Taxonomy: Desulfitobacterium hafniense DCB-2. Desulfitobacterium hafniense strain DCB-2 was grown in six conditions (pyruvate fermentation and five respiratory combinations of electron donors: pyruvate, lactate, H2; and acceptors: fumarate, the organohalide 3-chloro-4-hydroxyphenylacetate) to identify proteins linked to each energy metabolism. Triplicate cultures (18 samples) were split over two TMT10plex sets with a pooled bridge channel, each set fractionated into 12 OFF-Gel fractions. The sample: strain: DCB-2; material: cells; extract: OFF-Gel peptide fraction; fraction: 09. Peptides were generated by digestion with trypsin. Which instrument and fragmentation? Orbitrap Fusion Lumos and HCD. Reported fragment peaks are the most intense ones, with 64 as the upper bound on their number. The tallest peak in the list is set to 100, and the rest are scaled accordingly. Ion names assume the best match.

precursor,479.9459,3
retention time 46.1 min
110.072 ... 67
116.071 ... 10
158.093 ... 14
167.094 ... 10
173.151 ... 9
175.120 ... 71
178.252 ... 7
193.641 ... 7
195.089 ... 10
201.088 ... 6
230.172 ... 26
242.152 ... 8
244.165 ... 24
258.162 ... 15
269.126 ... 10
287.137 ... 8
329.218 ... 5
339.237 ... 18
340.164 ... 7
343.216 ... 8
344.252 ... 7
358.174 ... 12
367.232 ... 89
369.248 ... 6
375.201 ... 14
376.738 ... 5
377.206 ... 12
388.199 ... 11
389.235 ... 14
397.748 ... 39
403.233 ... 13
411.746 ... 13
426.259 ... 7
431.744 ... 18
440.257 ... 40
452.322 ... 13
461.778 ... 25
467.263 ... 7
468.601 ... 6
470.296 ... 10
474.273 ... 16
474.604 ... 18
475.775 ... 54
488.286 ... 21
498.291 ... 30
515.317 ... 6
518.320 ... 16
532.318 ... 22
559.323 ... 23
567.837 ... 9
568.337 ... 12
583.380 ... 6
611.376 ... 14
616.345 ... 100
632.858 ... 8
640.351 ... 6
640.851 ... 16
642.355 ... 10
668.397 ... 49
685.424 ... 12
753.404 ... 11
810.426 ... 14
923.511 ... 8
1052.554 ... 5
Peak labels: Imm-H (110.07), y1-NH3+ (158.09), int(GH-CO) (167.09), y1+ (175.12), b1++ (193.64), int(GH) (195.09), int(AE) (201.09), cleaved tag (230.17), int(GAL) (242.15), b2++ (258.16), y2-NH3+ (287.14), b4++ (343.22), y3-NH3+ (358.17), y3+ (375.20), y7++ (377.21), b5-NH3++ (403.23), b5++ (411.75), b6-NH3++ (431.74), b6++ (440.26), b7-NH3++ (467.26), prec-NH3+++ (474.27), prec-NH3+++ isotope (474.60), b7++ (475.78), y4+ (488.29), b2-NH3+ (498.29), b2+ (515.32), b8++ (532.32), y5+ (559.32), b9++ (567.84), b9++ isotope (568.34), b3-NH3+ (611.38), y6+ (616.35), b4-NH3+ (668.40), b4+ (685.42), y7+ (753.40), y8+ (810.43), y9+ (923.51), y10+ (1052.55)
Call: [TMT6plex]-REIGHGALAER
Reliability: 0.99
Other contenders: none in contention
PTMs: a TMT 6/10/11-plex tag on the N-terminus; Mass error: +7.5 ppm; Intensity explained: 68%; Cleavages seen: 10 of 10; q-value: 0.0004; Protein match: Polyribonucleotide nucleotidyltransferase (pnp, B8FR00); Species: Desulfitobacterium hafniense; Observed mass: 1436.816 Da